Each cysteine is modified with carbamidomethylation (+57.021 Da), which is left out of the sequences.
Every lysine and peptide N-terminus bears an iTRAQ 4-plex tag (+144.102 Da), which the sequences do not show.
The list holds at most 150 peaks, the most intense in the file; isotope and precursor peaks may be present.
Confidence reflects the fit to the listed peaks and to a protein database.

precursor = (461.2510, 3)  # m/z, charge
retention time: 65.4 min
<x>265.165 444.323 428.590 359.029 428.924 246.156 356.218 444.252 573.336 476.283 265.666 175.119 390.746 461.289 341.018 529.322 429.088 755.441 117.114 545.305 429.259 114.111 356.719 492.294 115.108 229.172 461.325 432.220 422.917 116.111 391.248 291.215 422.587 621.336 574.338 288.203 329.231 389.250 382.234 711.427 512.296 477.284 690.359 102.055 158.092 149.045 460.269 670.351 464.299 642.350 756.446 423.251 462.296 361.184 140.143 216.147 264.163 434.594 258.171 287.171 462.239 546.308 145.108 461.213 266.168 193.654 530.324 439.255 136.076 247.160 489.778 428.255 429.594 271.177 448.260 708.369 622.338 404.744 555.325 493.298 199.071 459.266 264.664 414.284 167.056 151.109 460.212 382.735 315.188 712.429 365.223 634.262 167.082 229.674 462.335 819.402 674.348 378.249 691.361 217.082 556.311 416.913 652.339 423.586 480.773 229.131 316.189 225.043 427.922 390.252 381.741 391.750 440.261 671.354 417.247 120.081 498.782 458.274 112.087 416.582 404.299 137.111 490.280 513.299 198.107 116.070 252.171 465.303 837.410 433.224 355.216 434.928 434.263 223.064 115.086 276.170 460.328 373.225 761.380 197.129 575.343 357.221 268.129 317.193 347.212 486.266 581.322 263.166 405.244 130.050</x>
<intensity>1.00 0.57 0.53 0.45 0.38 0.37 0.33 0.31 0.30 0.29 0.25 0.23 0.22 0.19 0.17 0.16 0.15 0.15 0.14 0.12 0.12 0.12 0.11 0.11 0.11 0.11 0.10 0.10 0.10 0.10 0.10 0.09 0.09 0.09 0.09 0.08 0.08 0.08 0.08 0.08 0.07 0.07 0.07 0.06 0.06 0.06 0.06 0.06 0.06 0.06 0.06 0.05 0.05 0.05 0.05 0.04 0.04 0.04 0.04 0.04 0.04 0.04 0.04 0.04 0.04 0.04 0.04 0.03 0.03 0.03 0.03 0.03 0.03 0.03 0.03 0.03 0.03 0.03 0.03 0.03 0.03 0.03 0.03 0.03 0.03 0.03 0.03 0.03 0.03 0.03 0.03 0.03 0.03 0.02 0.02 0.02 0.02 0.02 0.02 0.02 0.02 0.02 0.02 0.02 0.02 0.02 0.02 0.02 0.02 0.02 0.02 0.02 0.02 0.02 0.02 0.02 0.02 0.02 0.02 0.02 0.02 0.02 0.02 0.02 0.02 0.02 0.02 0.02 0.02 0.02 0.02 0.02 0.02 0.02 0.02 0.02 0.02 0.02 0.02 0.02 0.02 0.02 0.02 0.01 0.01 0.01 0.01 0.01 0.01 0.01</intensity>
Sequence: RIDIS[Phospho]PSTLR
P(correct): 99%
Could also be: none
Modified residues: phosphorylation on S5
Matched intensity: 48%
Protein match: Bcl-2-associated transcription factor 1 (BCLAF1, Q9NYF8)
Organism: Homo sapiens
Identified fragments: 175.119 [y1], 288.203 [y2], 389.250 [y3], 476.283 [y4], 573.336 [y5], 287.171 [y5^2+], 361.184 [y9^3+], 151.109 [b1^2+], 529.322 [b3], 265.165 [b3^2+], 158.092 [y1-NH3], 271.177 [y2-NH3], 458.274 [y4-H2O], 555.325 [y5-H2O], 556.311 [y5-NH3], 755.441 [y7-H3PO4], 512.296 [b3-NH3], 711.427 [b5-H3PO4], 356.218 [b5-H3PO4^2+], 404.744 [b6-H3PO4^2+], 448.260 [b7-H3PO4^2+], 498.782 [b8-H3PO4^2+], 428.590 [precursor-H3PO4^3+], 112.087 [imm(R-NH3)], 145.108 [intact tag], 114.111 [tag reporter], 115.108 [tag reporter], 116.111 [tag reporter], 117.114 [tag reporter], 265.666 [b3^2+ M+1], 266.168 [b3^2+ M+2], 356.719 [b5-H3PO4^2+ M+1], 357.221 [b5-H3PO4^2+ M+2], 390.252 [y3 M+1], 405.244 [b6-H3PO4^2+ M+1], 428.924 [precursor-H3PO4^3+ M+1], 429.259 [precursor-H3PO4^3+ M+2], 429.594 [precursor-H3PO4^3+ M+3], 477.284 [y4 M+1], 513.299 [b3-NH3 M+1], 530.324 [b3 M+1], 574.338 [y5 M+1], 575.343 [y5 M+2], 712.429 [b5-H3PO4 M+1], 756.446 [y7-H3PO4 M+1]

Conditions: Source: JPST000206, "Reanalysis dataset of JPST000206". The sample was obtained from Homo sapiens. Recorded for this sample: strain: HCT116; material: cells; extract: IMAC phosphopeptide enrichment; itraq mix: metastatic clone (116, 117) and non-metastatic parent clone (114, 115). Proteins were cut into peptides with trypsin. Recorded on LTQ Orbitrap Velos.